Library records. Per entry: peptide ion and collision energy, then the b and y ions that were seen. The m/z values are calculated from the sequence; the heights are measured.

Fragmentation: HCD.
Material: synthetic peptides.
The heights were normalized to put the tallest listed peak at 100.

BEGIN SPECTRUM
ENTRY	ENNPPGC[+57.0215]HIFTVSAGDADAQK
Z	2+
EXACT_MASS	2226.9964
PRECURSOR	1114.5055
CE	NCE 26
| No. | m/z | rel. int. % | annotation |
| :--- | :--- | :--- | :--- |
| 1 | 147.11 | 3 | y1 |
| 2 | 244.09 | 4 | b2 |
| 3 | 275.17 | 4 | y2 |
| 4 | 346.21 | 16 | y3 |
| 5 | 358.14 | 4 | b3 |
| 6 | 461.24 | 5 | y4 |
| 7 | 532.27 | 14 | y5 |
| 8 | 704.32 | 6 | y7 |
| 9 | 862.39 | 20 | y9 |
| 10 | 906.35 | 4 | b8 |
| 11 | 935.94 | 100 | y18 2+ |
| 12 | 961.46 | 3 | y10 |
| 13 | 992.96 | 13 | y19 2+ |
| 14 | 1019.44 | 7 | b9 |
| 15 | 1041.45 | 3 | b20 2+ |
| 16 | 1062.51 | 6 | y11 |
| 17 | 1166.50 | 4 | b10 |
| 18 | 1209.57 | 11 | y12 |
| 19 | 1322.66 | 5 | y13 |
| 20 | 1366.62 | 5 | b12 |
| 21 | 1453.65 | 3 | b13 |
| 22 | 1459.72 | 4 | y14 |
| 23 | 1696.74 | 3 | b16 |
| 24 | 1773.82 | 7 | y17 |
| 25 | 1882.80 | 5 | b18 |
END SPECTRUM

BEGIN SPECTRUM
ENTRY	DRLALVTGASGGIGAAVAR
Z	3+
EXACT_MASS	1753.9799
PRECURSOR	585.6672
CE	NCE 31
| No. | m/z | rel. int. % | annotation |
| :--- | :--- | :--- | :--- |
| 1 | 175.12 | 27 | y1 |
| 2 | 345.22 | 4 | y3 |
| 3 | 385.23 | 4 | b7 2+ |
| 4 | 416.26 | 15 | y4 |
| 5 | 456.26 | 4 | b4 |
| 6 | 487.30 | 18 | y5 |
| 7 | 521.29 | 14 | b11 2+ |
| 8 | 544.32 | 100 | y6 |
| 9 | 569.34 | 26 | b5 |
| 10 | 657.40 | 15 | y7 |
| 11 | 668.41 | 25 | b6 |
| 12 | 705.89 | 4 | b16 2+ |
| 13 | 714.43 | 26 | y8 |
| 14 | 755.42 | 15 | b17 2+ |
| 15 | 769.46 | 6 | b7 |
| 16 | 771.45 | 36 | y9 |
| 17 | 826.48 | 24 | b8 |
| 18 | 858.48 | 28 | y10 |
| 19 | 897.52 | 12 | b9 |
| 20 | 986.54 | 6 | y12 |
| 21 | 1098.59 | 26 | b12 |
END SPECTRUM

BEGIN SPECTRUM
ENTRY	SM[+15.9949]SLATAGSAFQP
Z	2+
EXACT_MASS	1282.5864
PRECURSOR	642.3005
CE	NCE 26
| No. | m/z | rel. int. % | annotation |
| :--- | :--- | :--- | :--- |
| 1 | 116.07 | 100 | y1 |
| 2 | 244.13 | 14 | y2 |
| 3 | 322.11 | 12 | b3 |
| 4 | 435.19 | 12 | b4 |
| 5 | 506.23 | 12 | b5 |
| 6 | 822.37 | 29 | b9 |
| 7 | 893.40 | 37 | b10 |
| 8 | 1040.47 | 24 | b11 |
| 9 | 1168.53 | 27 | b12 |
END SPECTRUM

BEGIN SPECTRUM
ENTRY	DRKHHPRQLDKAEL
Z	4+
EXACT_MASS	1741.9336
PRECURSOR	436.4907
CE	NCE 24
| No. | m/z | rel. int. % | annotation |
| :--- | :--- | :--- | :--- |
| 1 | 132.10 | 19 | y1 |
| 2 | 261.14 | 2 | y2 |
| 3 | 269.15 | 4 | b4 2+ |
| 4 | 309.84 | 3 | b7 3+ |
| 5 | 337.68 | 72 | b5 2+ |
| 6 | 357.20 | 4 | y9 3+ |
| 7 | 400.23 | 11 | b3 |
| 8 | 402.89 | 50 | y10 3+ |
| 9 | 408.73 | 17 | y7 2+ |
| 10 | 428.56 | 7 | b10 3+ |
| 11 | 448.58 | 17 | y11 3+ |
| 12 | 460.28 | 3 | y4 |
| 13 | 471.26 | 5 | b11 3+ |
| 14 | 494.94 | 14 | b12 3+ |
| 15 | 535.30 | 100 | y9 2+ |
| 16 | 537.29 | 19 | b4 |
| 17 | 537.95 | 46 | b13 3+ |
| 18 | 603.83 | 17 | y10 2+ |
| 19 | 642.34 | 4 | b10 2+ |
| 20 | 706.39 | 5 | b11 2+ |
END SPECTRUM

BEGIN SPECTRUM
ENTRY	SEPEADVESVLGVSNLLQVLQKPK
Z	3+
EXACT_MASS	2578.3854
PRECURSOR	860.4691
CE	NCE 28
| No. | m/z | rel. int. % | annotation |
| :--- | :--- | :--- | :--- |
| 1 | 147.11 | 8 | y1 |
| 2 | 217.08 | 53 | b2 |
| 3 | 244.17 | 19 | y2 |
| 4 | 500.32 | 14 | y4 |
| 5 | 712.44 | 26 | y13 2+ |
| 6 | 728.31 | 14 | b7 |
| 7 | 768.98 | 33 | y14 2+ |
| 8 | 862.03 | 32 | y16 2+ |
| 9 | 926.55 | 67 | y17 2+ |
| 10 | 976.08 | 38 | y18 2+ |
| 11 | 1033.60 | 59 | y19 2+ |
| 12 | 1069.11 | 92 | y20 2+ |
| 13 | 1133.64 | 38 | y21 2+ |
| 14 | 1182.16 | 100 | y22 2+ |
| 15 | 1267.77 | 16 | y11 |
END SPECTRUM

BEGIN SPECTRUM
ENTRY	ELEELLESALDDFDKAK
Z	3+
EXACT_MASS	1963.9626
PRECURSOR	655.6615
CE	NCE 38
| No. | m/z | rel. int. % | annotation |
| :--- | :--- | :--- | :--- |
| 1 | 147.11 | 14 | y1 |
| 2 | 218.15 | 22 | y2 |
| 3 | 243.13 | 100 | b2 |
| 4 | 346.24 | 45 | y3 |
| 5 | 362.19 | 1 | y6 2+ |
| 6 | 372.18 | 44 | b3 |
| 7 | 419.70 | 2 | y7 2+ |
| 8 | 461.27 | 26 | y4 |
| 9 | 476.24 | 11 | y8 2+ |
| 10 | 501.22 | 9 | b4 |
| 11 | 511.76 | 6 | y9 2+ |
| 12 | 555.28 | 12 | y10 2+ |
| 13 | 608.34 | 40 | y5 |
| 14 | 614.30 | 8 | b5 |
| 15 | 619.80 | 7 | y11 2+ |
| 16 | 676.34 | 6 | y12 2+ |
| 17 | 723.37 | 43 | y6 |
| 18 | 732.88 | 4 | y13 2+ |
| 19 | 838.39 | 74 | y7 |
| 20 | 874.42 | 1 | b15 2+ |
| 21 | 951.48 | 45 | y8 |
| 22 | 1022.52 | 24 | y9 |
| 23 | 1109.55 | 55 | y10 |
| 24 | 1238.59 | 29 | y11 |
| 25 | 1351.67 | 9 | y12 |
END SPECTRUM

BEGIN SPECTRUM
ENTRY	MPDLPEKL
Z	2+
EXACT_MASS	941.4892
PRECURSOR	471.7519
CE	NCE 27
| No. | m/z | rel. int. % | annotation |
| :--- | :--- | :--- | :--- |
| 1 | 132.10 | 20 | y1 |
| 2 | 229.10 | 5 | b2 |
| 3 | 260.20 | 13 | y2 |
| 4 | 344.13 | 12 | b3 |
| 5 | 389.24 | 1 | y3 |
| 6 | 406.23 | 100 | y7 2+ |
| 7 | 457.21 | 12 | b4 |
| 8 | 486.29 | 41 | y4 |
| 9 | 554.26 | 1 | b5 |
| 10 | 599.38 | 21 | y5 |
| 11 | 683.31 | 10 | b6 |
| 12 | 714.40 | 26 | y6 |
| 13 | 811.46 | 74 | y7 |
END SPECTRUM